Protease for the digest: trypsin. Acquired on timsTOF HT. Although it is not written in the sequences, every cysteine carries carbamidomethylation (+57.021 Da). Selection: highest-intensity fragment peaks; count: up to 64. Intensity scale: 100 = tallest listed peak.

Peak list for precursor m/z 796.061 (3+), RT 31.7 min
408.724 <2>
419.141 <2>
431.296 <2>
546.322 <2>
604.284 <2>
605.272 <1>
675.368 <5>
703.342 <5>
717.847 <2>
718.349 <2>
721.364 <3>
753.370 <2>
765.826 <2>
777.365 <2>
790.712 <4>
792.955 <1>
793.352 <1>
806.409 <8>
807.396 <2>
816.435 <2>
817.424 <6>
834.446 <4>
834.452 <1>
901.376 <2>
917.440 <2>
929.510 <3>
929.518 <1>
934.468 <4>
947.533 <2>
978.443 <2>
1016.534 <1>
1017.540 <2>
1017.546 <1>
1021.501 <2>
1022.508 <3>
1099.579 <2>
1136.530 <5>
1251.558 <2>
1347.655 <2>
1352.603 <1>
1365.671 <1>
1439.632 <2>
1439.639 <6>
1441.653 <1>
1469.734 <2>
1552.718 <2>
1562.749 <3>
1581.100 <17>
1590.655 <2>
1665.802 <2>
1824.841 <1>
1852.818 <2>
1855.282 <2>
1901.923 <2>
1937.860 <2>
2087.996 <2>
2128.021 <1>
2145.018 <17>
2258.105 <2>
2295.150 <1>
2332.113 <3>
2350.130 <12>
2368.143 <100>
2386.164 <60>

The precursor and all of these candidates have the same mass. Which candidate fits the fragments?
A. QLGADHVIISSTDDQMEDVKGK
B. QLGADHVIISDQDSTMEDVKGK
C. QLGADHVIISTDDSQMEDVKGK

C fits best.

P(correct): 99%
Fragment annotation: 431.30 y4; 546.32 y5; 675.37 y6; 806.41 y7; 934.47 y8; 1021.50 y9; 1136.53 y10; 1251.56 y11; 1352.60 y12; 1439.63 y13; 1552.72 y14; 1665.80 y15; 1901.92 y17; 2088.00 y19; 2145.02 y20; 2258.11 y21; 753.37 y21^3; 721.36 b7; 834.45 b8; 947.53 b9; 1365.67 b13; 978.44 b18^2; 917.44 y8-NH3; 604.28 b6-H2O; 605.27 b6-NH3; 816.44 b8-H2O; 817.42 b8-NH3; 408.72 b8-H2O^2; 929.52 b9-H2O; 1017.54 b10-NH3; 1347.66 b13-H2O; 717.85 b14-H2O^2; 1562.75 b15-H2O; 1937.86 b18-H2O; 2386.16 precursor; 419.14 int. STDD; 718.35 b14-H2O^2 iso1